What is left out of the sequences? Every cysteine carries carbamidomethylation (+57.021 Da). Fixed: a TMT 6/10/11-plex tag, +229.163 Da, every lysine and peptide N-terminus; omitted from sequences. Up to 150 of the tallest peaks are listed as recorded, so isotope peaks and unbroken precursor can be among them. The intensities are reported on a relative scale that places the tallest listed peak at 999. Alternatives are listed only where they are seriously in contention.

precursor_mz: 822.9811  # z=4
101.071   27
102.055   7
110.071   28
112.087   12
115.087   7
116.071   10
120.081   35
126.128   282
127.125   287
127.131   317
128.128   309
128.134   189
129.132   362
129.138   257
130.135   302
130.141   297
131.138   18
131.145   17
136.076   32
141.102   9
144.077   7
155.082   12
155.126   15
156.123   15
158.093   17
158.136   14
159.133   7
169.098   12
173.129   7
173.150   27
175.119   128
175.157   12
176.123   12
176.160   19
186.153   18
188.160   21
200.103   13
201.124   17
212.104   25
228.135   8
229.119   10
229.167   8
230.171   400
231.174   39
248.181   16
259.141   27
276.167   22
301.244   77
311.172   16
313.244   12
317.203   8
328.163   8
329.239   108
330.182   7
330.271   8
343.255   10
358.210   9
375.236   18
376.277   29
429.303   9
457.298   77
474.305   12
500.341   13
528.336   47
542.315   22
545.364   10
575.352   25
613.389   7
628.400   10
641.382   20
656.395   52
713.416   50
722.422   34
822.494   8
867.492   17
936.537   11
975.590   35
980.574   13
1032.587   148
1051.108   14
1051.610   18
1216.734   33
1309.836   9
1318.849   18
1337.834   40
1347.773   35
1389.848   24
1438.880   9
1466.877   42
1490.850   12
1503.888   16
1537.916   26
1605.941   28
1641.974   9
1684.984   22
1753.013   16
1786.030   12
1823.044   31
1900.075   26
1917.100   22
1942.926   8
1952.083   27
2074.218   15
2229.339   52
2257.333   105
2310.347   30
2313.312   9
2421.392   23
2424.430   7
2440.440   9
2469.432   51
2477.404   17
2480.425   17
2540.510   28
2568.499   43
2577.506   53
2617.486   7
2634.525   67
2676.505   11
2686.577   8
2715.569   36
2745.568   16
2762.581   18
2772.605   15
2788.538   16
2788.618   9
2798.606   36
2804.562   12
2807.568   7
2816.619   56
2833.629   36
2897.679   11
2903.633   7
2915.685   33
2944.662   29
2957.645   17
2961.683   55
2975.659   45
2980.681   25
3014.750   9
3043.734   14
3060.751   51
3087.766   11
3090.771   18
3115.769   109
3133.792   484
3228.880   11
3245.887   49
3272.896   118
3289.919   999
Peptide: VQAQGPGLKEAFTNKPNVFTVVTR
P(correct): 99%
PTMs: only the fixed ones | Chemical formula: C141[13C]12H249N36[15N]3O40 | Theoretical neutral mass: 3287.8963 Da | Matched intensity: 57% | Source protein: Filamin-B (FLNB, O75369) | Order not shown by the fragments: P6-G7, P16-V18
Labelled peaks:
175.119 → y1+
276.167 → y2+
375.236 → y3+
474.305 → y4+
575.352 → y5+
722.422 → y6+
1032.587 → y9+
1389.848 → y10+
1503.888 → y11+
1823.044 → y14+
1952.083 → y15+
329.239 → b1+
457.298 → b2+
528.336 → b3+
656.395 → b4+
713.416 → b5+
867.492 → b7+
980.574 → b8+
1337.834 → b9+
1466.877 → b10+
1537.916 → b11+
1684.984 → b12+
1786.030 → b13+
1900.075 → b14+
2257.333 → b15+
158.093 → y1-NH3+
259.141 → y2-NH3+
358.210 → y3-NH3+
2798.606 → b20-NH3+
2897.679 → b21-NH3+
301.244 → a1+
429.303 → a2+
500.341 → a3+
628.400 → a4+
1309.836 → a9+
1438.880 → a10+
2229.339 → a15+
212.104 → internal GPG
311.172 → internal PNV
328.163 → internal QAQ
101.071 → imm(Q)
102.055 → imm(E)
112.087 → imm(R-NH3)
120.081 → imm(F)
230.171 → tag ion
126.128 → reporter
127.125 → reporter
127.131 → reporter
128.128 → reporter
128.134 → reporter
129.132 → reporter
129.138 → reporter
130.135 → reporter
130.141 → reporter
131.138 → reporter
131.145 → reporter
176.123 → y1+ M+1
231.174 → tag ion M+1

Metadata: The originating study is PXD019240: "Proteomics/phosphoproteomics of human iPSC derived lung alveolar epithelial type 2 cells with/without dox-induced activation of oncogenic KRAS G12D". Biological source: Homo sapiens. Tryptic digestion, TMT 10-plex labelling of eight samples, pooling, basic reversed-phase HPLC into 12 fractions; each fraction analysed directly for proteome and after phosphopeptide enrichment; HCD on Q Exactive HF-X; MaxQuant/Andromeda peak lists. Experimental condition: strain: iPSC line with NKX2-1 GFP and SFTPC tdTomato reporters; material: iPSC-derived alveolar epithelial type 2 cells; genotype: doxycycline-inducible KRAS G12D in AAVS1; extract: whole proteome; tmt mix: doxycycline vs vehicle. The proteins were cleaved with trypsin. The mass spectrometer used for acquisition was Q Exactive HF-X. The software merged each recognised isotope cluster into one peak at charge 1.